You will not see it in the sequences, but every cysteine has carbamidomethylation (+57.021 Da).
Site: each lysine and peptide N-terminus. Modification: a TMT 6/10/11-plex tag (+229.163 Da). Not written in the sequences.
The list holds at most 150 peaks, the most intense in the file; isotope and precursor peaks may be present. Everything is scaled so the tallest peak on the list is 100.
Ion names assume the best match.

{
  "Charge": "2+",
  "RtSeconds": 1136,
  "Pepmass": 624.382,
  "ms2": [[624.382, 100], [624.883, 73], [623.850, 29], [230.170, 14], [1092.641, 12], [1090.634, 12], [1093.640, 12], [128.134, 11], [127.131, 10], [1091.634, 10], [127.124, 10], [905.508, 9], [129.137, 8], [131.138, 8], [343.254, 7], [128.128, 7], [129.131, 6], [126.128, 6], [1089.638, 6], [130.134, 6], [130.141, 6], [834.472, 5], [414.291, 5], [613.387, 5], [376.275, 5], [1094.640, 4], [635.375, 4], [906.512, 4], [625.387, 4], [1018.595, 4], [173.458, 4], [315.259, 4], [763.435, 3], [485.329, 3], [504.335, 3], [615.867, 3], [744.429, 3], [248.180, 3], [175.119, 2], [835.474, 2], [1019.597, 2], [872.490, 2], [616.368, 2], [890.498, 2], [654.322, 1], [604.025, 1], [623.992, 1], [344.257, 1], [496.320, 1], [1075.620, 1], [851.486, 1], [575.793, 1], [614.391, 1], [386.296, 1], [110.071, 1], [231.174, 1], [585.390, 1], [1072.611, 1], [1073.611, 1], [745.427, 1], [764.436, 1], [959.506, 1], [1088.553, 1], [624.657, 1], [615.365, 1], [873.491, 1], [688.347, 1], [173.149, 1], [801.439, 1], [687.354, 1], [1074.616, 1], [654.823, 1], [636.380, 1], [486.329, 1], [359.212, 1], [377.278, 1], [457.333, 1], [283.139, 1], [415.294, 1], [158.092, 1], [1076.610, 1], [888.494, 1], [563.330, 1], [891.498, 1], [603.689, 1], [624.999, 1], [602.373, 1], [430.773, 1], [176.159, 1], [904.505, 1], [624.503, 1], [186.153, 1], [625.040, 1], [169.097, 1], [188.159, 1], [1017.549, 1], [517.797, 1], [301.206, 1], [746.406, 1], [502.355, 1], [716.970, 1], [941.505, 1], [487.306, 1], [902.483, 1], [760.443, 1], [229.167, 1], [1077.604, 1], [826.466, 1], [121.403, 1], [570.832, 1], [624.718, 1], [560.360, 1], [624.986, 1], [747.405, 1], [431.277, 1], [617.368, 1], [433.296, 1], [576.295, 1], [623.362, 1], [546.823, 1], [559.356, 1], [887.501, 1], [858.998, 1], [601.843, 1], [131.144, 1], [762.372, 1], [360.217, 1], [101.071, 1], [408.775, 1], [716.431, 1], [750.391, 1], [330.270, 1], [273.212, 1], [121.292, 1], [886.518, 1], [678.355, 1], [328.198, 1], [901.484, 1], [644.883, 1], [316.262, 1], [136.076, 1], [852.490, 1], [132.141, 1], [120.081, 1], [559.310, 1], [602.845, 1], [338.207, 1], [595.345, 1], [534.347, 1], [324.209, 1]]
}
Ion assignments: 101.071: Imm-Q; 126.128: reporter; 127.124: reporter; 127.131: reporter; 128.128: reporter; 128.134: reporter; 129.131: reporter; 129.137: reporter; 130.134: reporter; 130.141: reporter; 131.138: reporter; 131.144: reporter; 132.141: reporter isotope; 230.170: whole tag; 231.174: whole tag isotope; 315.259: a1+; 316.262: a1+ isotope; 343.254: b1+; 344.257: b1+ isotope; 376.275: y1+; 377.278: y1+ isotope; 386.296: a2+; 414.291: b2+; 415.294: b2+ isotope; 457.333: a3+; 485.329: b3+; 486.329: b3+ isotope; 487.306: y2-NH3+; 504.335: y2+; 585.390: a4+; 613.387: b4+; 614.391: b4+ isotope; 615.867: prec-NH3++; 616.368: prec-NH3++ isotope; 617.368: y3-H2O+; 624.382: prec++; 635.375: y3+; 636.380: y3+ isotope; 716.431: a5+; 744.429: b5+; 745.427: y4-H2O+; 746.406: y4-NH3+; 747.405: y4-NH3+ isotope; 763.435: y4+; 764.436: y4+ isotope; 834.472: y5+; 835.474: y5+ isotope; 872.490: b6+; 873.491: b6+ isotope; 905.508: y6+; 906.512: y6+ isotope
Candidate: LAAQMQK (99%)
Molecular formula: C49[13C]8H100N12[15N]2O14S; Monoisotopic mass: 1246.7473 Da; Intensity explained: 55%; Bonds covered: 6 of 6; Species: Homo sapiens; Observed mass: 1246.749 Da; Order not shown by the fragments: none

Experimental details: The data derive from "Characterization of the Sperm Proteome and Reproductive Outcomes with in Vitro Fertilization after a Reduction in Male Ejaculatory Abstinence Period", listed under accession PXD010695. The sample is from Homo sapiens. The study asks why semen from a short ejaculatory abstinence gives better sperm quality and IVF outcomes. Normal men gave a semen sample after 3–7 days of abstinence and a second one after 1–3 hours, and sperm proteomes and protein lysine modifications were compared between the two abstinence periods. The sample: material: sperm from semen; clinical group: normal. Protease: trypsin. Fragment spectra were generated by HCD and measured on Orbitrap Fusion.